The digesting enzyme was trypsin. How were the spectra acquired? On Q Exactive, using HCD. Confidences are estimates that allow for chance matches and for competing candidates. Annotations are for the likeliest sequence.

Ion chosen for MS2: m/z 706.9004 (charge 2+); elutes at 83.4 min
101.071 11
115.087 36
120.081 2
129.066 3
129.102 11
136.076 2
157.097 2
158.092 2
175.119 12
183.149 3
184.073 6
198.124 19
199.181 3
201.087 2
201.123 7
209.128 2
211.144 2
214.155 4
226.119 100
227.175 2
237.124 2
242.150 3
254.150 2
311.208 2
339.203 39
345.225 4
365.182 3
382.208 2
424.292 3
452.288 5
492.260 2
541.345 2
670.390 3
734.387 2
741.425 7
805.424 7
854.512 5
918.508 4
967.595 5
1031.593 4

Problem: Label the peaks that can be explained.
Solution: {"y1 +R": 175.119, "y3 +GL": 345.225, "y4 +M[Oxidation]": 492.260, "y6 +EI": 734.387, "y7 +A": 805.424, "y8 +I": 918.508, "y9 +L": 1031.593, "b1 +[Carbamyl]-I": 157.097, "b2 +P": 254.150, "b3 +Q": 382.208, "y1-NH3": 158.092, "y5-CH4SO": 541.345, "y6-CH4SO": 670.390, "y7-CH4SO": 741.425, "y8-CH4SO": 854.512, "y9-CH4SO": 967.595, "b3-NH3": 365.182, "a1": 129.102, "imm. Q": 101.071}

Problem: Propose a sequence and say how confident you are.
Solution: [Carbamyl]-IPQLIAEIM[Oxidation]GLR (90%)

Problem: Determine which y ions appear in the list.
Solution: y1, y3, y4, y6, y7, y8 and y9.

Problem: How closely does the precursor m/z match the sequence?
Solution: +0.4 ppm, based on a calculated m/z of 706.9001.

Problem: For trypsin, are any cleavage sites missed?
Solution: No site was missed.

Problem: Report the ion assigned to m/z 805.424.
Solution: The annotation at m/z 805.424 is y7, which stands for the last 7 residues (AEIMGLR), charge 1+.